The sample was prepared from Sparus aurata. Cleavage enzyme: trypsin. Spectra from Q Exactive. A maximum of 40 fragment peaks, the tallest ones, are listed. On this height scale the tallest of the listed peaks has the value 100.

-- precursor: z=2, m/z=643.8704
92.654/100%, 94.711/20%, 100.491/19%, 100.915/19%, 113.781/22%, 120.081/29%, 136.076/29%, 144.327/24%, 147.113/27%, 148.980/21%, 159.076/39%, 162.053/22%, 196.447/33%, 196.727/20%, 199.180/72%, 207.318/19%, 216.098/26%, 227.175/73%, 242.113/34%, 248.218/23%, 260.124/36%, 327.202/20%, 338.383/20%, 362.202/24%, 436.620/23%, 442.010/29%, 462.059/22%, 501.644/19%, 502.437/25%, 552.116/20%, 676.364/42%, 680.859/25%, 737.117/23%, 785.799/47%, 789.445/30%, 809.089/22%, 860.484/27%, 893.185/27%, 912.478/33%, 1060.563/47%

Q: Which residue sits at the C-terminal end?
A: Lysine, i.e. K.

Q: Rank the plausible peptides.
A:
  LLAEALSQVSQK - secure, 99%

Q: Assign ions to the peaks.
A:
147.11: y1
199.18: a2
227.18: b2
362.20: y3
676.36: y6
789.45: y7
860.48: y8
1060.56: y10

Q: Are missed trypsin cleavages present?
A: There are none.

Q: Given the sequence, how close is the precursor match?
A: Expected m/z 643.8694; deviation +1.6 ppm.

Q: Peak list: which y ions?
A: y1, y3, y6, y7, y8 and y10.